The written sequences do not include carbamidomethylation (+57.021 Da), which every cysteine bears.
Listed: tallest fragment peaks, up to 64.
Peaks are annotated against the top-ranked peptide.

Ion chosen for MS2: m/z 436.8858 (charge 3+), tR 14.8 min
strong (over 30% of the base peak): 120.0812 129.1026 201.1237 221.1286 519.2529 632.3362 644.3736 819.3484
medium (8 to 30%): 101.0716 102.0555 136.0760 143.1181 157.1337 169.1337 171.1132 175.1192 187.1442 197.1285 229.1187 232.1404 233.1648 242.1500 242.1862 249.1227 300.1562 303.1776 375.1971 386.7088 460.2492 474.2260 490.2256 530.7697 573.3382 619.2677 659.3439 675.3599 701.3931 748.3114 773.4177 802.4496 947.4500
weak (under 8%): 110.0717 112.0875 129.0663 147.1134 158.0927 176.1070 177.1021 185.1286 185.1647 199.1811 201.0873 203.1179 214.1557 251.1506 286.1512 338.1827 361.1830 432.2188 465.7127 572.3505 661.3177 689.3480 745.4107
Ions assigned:
175.1192	y1
375.1971	y3
490.2256	y4
619.2677	y5
748.3114	y6
819.3484	y7
947.4500	y8
474.2260	y8++
530.7697	y9++
249.1227	b2
158.0927	y1-NH3
286.1512	y2-H2O
465.7127	y8-NH3++
221.1286	a2
102.0555	imm(E)
112.0875	imm(R-NH3)
120.0812	imm(F)
Best candidate: TFLKAEEDAER
How sure: very strong, 99%
Intensity explained: 32%
Cleavages seen: 8 of 10
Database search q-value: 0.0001
Observed mass: 1307.636 Da
Order not shown by the fragments: T1-F2, A9-E10
Further peaks fit a co-eluting peptide: VEALVEGR, 2+, precursor 436.75. Ions: b2 229.1187, y2 232.1404, b3 300.1562, y3 361.1830, y4 460.2492, y5 573.3382, y6 644.3736, y7 773.4177

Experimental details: The biological material was derived from Myxococcus xanthus DK 1622. Enzyme used for proteolysis: trypsin. Instrument: Q Exactive.